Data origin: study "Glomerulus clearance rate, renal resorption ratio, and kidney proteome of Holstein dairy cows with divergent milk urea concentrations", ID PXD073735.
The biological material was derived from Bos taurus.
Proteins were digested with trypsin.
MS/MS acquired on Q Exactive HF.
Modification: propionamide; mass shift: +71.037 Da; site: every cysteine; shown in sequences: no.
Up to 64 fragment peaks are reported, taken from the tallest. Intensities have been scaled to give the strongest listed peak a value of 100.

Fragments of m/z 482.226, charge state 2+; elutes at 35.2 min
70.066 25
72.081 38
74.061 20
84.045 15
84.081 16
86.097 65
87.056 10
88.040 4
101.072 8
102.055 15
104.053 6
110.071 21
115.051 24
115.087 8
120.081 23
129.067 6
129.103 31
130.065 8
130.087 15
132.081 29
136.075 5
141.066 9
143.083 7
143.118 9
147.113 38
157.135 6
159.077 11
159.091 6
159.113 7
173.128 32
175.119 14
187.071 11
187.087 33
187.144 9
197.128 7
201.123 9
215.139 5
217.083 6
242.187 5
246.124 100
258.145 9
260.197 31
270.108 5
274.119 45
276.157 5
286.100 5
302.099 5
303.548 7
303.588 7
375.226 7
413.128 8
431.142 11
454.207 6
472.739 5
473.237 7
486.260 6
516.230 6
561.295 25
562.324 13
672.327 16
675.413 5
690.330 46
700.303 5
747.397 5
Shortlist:
- SWEGEDIK	0.99
Calculated monoisotopic mass: 962.4345 Da
Share of listed intensity explained: 50%
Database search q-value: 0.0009
Precursor neutral mass: 962.437 Da
Stretches of unproven order: S1-W2, G4-E5
Annotated peaks: E-H2O immonium (84.045), K-NH3 immonium (84.081), L/I immonium (86.097), D immonium (88.040), E immonium (102.055), y1-H2O (129.103), y1-NH3 (130.087), y1 (147.113), W immonium (159.091), y2-H2O (242.187), a2 (246.124), y2 (260.197), b2 (274.119), internal GED (302.099), y3 (375.226), internal EGED (431.142), y4-H2O (486.260), y5 (561.295), y6-H2O (672.327), y6 (690.330)